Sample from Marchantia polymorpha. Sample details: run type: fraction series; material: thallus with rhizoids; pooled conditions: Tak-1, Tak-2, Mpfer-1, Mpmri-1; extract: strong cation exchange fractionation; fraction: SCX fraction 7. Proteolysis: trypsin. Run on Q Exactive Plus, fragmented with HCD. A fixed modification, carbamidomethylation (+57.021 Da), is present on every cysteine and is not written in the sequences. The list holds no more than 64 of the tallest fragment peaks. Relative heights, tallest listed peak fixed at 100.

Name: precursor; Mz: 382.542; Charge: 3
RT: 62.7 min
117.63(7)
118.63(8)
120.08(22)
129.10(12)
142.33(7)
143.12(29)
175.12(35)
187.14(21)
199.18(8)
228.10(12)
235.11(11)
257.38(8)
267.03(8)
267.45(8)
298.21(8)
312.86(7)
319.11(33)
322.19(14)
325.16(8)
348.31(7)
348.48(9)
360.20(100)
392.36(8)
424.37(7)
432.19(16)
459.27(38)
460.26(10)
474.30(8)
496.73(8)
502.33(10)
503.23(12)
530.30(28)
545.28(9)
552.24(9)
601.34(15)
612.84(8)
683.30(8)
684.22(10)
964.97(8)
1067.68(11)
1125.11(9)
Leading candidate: SCAILAAVGQR
Assignment confidence: very strong
Chemical formula: C47H84N16O15S; Monoisotopic mass: 1144.6023 Da; Matched intensity: 45%; Bonds covered: 7 of 10; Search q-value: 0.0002; Species: Marchantia polymorpha; Order not shown by the fragments: S1-A3, G9-Q10
Peak annotations:
175.12: y1
298.21: int(AIL)
319.11: b3
360.20: y3
432.19: b4
459.27: y4
530.30: y5
601.34: y6